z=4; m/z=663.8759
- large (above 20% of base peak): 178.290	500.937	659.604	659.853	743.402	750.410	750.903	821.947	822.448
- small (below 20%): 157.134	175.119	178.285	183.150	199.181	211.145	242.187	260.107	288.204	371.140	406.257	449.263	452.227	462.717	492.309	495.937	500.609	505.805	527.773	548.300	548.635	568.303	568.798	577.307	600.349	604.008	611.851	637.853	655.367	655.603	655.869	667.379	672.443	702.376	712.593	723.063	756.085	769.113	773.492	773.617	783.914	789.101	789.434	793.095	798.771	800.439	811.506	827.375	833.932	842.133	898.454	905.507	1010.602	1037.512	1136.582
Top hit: KQGNKVELLPENSEFKPIVVDLR (strong)
PTMs: none
Calculated mass: 2651.4647 Da
Mass error: +3.7 ppm
Organism: Escherichia coli
Order taken from the database: Q2-L8, P10-E14, F15-K16, P17-D21
Interpreted peaks: y14^2 iso1 at 822.45, y14^2 at 821.95, y2 at 288.20, y7 at 811.51, b21^3 iso1 at 789.43, b9^2 at 505.81, b9 at 1010.60, b21^3 at 789.10, y7^2 at 406.26, y14^3 iso1 at 548.64, y1 at 175.12, b14^2 at 783.91, y14^3 at 548.30, b8^2 at 449.26, y22^3 at 842.13

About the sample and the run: The specimen is from Escherichia coli. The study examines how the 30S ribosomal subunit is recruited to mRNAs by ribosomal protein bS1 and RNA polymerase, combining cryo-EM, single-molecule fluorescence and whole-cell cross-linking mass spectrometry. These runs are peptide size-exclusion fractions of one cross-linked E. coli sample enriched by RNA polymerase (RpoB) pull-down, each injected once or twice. Experimental condition: fraction: peptide SEC fraction 7. Proteolysis was carried out with trypsin. Acquisition details: instrument Orbitrap Fusion Lumos, fragmentation HCD.